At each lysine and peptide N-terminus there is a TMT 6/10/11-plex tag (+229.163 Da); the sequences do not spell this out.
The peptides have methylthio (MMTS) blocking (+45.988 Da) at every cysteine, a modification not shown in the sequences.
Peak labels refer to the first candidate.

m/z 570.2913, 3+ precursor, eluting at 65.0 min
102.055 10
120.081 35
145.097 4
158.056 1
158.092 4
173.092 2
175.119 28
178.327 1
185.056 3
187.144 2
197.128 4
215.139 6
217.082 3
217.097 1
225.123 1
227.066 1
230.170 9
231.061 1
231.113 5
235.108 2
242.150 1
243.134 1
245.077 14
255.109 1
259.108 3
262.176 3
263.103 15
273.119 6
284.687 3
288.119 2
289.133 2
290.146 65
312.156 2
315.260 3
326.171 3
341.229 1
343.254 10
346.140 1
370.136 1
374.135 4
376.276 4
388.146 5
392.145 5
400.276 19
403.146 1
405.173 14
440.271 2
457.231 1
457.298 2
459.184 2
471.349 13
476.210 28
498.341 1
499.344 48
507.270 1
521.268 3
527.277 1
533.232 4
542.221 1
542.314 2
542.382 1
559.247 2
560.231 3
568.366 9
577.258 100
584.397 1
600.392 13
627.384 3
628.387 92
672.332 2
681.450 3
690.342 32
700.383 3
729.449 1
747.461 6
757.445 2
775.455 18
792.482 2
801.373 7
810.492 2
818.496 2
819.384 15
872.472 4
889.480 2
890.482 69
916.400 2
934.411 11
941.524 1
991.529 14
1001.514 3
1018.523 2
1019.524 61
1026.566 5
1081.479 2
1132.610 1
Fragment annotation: 175.119 (y1) | 290.146 (y2) | 405.173 (y3) | 476.210 (y4) | 577.258 (y5) | 289.133 (y5^2) | 690.342 (y6) | 819.384 (y7) | 934.411 (y8) | 1081.479 (y9) | 343.254 (b1) | 400.276 (b2) | 499.344 (b3) | 628.387 (b4) | 775.455 (b5) | 890.482 (b6) | 1019.524 (b7) | 1132.610 (b8) | 158.092 (y1-17) | 273.119 (y2-17) | 388.146 (y3-17) | 459.184 (y4-17) | 559.247 (y5-18) | 560.231 (y5-17) | 672.332 (y6-18) | 801.373 (y7-18) | 916.400 (y8-18) | 757.445 (b5-18) | 872.472 (b6-18) | 1001.514 (b7-18) | 315.260 (a1) | 471.349 (a3) | 600.392 (a4) | 747.461 (a5) | 991.529 (a7) | 145.097 (internal TA-28) | 173.092 (internal TA) | 187.144 (internal IT-28) | 197.128 (internal IT-18) | 215.139 (internal IT) | 217.082 (internal DE-28) | 225.123 (internal EI-18) | 227.066 (internal DE-18) | 231.061 (internal DD) | 235.108 (internal FD-28) | 243.134 (internal EI) | 245.077 (internal DE) | 263.103 (internal FD) | 288.119 (internal TAD) | 374.135 (internal EFD-18) | 392.145 (internal EFD) | 403.146 (internal TADD) | 102.055 (imm E) | 120.081 (imm F) | 230.170 (tag ion)
Putative peptide: LGVEFDEITADDR (confidence 99%)
Mods: only the fixed ones
Precursor mass error: +0.1 ppm
Share of listed intensity explained: 90%
Backbone bonds with an ion: 12 of 12
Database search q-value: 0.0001
Measured neutral mass: 1707.852 Da
Residues whose order the peaks leave open: none

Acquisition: Species of origin: Mus musculus. Conditions of this sample: strain: C57BL/6J; material: quadriceps muscle; extract: TiO2 phosphopeptide enrichment (acetyl-lysine flow-through); sex: male; mixed groups: young, aged, aged + Corylin, pooled reference. Proteins were subjected to digestion with trypsin. MS used: Orbitrap Fusion Lumos.